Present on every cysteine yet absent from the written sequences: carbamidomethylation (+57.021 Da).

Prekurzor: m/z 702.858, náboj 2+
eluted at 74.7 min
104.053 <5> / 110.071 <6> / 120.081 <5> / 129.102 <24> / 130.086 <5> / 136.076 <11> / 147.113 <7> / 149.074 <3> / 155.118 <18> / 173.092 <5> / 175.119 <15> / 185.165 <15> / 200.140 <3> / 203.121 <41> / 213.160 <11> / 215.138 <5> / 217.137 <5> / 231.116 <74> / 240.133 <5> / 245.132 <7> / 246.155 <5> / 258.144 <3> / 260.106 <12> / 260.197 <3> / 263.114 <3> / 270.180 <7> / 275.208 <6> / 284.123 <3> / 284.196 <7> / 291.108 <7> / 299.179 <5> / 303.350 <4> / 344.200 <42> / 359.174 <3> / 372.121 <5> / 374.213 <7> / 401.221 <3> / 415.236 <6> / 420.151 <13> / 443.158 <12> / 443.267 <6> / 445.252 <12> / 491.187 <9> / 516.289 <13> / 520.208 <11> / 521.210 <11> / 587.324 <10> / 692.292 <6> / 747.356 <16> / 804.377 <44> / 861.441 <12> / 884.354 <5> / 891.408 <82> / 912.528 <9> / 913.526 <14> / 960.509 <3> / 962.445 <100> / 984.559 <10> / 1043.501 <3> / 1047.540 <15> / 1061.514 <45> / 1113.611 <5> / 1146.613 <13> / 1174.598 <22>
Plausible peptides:
1. VMIVASGCAAAQAR [50%]
2. VMLVASGCAAAQAR [50%]
These differ only by I and L, which have the same mass.
Precursor neutral mass: 1403.701 Da
Peak labels (best match): 104.053 immonium M, 175.119 y1+, 185.165 IV-CO internal, 203.121 a2+, 213.160 IV internal, 217.137 MI-CO internal, 231.116 b2+, 240.133 VAS-H2O internal, 245.132 MI internal, 246.155 y2+, 258.144 VAS internal, 284.196 IVA internal, 344.200 b3+, 374.213 y3+, 415.236 MIVA internal, 443.267 b4+, 445.252 y4+, 516.289 y5+, 587.324 y6+, 747.356 y7+, 804.377 y8+, 891.408 y9+, 962.445 y10+, 1043.501 y11-H2O+, 1061.514 y11+, 1174.598 y12+

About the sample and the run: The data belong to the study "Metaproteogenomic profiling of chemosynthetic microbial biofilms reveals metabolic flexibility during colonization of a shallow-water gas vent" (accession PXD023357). The sample: organism: microbial mat metagenome (Epsilon- and Gammaproteobacteria); material: filamentous microbial biofilm; setting: shallow-water marine gas vent, about 3 m depth; extract: total protein, Laemmli buffer and urea, in-gel trypsin digest; method: label-free nanoLC-MS/MS, C18, Q Exactive HF, data-dependent acquisition. Proteolysis was carried out with trypsin.